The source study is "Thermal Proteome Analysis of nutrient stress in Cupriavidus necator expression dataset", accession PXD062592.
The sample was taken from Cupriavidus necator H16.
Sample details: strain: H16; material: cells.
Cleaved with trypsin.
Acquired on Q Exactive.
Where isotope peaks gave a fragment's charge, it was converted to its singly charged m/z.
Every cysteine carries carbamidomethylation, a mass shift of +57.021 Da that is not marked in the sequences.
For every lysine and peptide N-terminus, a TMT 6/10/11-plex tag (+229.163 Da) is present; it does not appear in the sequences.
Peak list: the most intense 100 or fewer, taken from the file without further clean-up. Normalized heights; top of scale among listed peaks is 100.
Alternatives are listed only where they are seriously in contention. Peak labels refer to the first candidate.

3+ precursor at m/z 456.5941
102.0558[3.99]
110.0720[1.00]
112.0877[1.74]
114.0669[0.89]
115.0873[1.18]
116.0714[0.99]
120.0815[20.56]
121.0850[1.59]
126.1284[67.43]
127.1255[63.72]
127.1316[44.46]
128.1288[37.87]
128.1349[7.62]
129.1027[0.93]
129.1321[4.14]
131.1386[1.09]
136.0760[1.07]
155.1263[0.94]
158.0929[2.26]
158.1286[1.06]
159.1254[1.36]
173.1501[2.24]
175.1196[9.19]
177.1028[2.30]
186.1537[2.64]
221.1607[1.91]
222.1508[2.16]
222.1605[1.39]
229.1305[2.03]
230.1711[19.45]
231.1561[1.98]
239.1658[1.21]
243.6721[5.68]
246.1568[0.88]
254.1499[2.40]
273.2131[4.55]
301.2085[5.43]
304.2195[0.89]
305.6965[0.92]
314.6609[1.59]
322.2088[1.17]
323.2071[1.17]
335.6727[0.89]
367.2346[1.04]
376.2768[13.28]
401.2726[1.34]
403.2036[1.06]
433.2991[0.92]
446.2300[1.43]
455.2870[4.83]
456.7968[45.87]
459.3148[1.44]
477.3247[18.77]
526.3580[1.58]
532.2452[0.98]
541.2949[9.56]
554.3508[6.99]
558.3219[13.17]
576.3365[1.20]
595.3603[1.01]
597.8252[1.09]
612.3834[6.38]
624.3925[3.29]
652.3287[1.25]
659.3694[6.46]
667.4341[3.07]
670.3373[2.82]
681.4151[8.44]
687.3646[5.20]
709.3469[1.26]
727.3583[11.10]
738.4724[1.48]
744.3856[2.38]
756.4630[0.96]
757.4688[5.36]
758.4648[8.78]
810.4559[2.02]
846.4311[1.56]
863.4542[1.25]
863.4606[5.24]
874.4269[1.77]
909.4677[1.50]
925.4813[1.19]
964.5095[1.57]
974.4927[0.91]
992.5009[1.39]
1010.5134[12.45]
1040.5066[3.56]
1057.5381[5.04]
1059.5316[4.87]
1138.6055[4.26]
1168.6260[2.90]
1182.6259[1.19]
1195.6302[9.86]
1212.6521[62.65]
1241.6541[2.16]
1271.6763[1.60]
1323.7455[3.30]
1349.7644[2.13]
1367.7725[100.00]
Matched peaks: 102.06 immonium E; 112.09 immonium R-NH3; 120.08 immonium F; 121.09 immonium F 13C; 126.13 reporter; 127.13 reporter; 127.13 reporter; 128.13 reporter; 128.13 reporter; 129.13 reporter; 131.14 reporter; 222.15 b2²⁺; 230.17 cleaved tag; 239.17 y2²⁺; 335.67 b4-NH3²⁺; 376.28 y1; 446.23 b6²⁺; 459.31 y2-H2O; 477.32 y2; 541.29 y7²⁺; 558.32 b3; 624.39 y3; 659.37 a4; 670.34 b4-NH3; 681.42 y4; 687.36 b4; 727.36 b5-NH3; 744.39 b5; 810.46 y5; 874.43 b6-NH3; 925.48 y6; 964.51 a7; 974.49 b7-H2O; 992.50 b7; 1367.77 p
ID: GRDEGFTK (0.99)
Modified residues: only the fixed ones
Precursor error: -0.4 ppm
Intensity explained: 63%
Species: Cupriavidus necator
Neutral mass: 1366.760 Da
Peptide ends: one end was not made by the enzyme
Order not fixed by the main ion series: none